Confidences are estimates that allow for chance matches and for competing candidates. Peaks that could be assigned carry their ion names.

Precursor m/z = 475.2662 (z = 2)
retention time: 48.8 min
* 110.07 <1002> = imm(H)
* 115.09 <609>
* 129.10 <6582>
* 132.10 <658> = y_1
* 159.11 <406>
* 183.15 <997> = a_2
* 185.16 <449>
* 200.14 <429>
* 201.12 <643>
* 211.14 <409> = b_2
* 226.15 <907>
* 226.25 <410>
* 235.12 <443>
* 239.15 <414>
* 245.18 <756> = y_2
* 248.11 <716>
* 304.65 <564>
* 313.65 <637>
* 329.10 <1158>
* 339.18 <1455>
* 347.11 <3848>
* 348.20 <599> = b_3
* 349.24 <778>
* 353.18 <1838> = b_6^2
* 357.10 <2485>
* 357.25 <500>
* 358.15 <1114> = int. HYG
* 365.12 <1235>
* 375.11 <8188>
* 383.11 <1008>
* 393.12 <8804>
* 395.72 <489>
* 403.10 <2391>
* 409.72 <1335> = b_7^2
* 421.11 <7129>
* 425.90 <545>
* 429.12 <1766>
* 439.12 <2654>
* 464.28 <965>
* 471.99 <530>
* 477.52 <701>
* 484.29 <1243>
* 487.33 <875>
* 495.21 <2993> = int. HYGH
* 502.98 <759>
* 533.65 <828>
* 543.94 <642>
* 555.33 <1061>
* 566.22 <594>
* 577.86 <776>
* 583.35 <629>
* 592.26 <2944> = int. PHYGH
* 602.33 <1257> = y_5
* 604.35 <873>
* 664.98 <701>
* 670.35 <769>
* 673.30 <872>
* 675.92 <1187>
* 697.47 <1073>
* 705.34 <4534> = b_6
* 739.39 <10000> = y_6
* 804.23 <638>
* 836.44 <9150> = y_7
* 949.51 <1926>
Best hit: LPHYGHIL (98%)
PTMs: none | Elemental formula: C46H68N12O10 | Theoretical neutral mass: 948.5181 Da | Protein match: Isoleucine--tRNA ligase, cytoplasmic (IARS1, P41252) | Protein positions: 53-60 | Order not fixed by the main ion series: Y4-H6

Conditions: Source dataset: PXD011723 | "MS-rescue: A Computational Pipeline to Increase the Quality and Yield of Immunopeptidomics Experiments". Source species: Homo sapiens. Which protease was used? None; the peptides were measured undigested. The instrument was Orbitrap Fusion Lumos.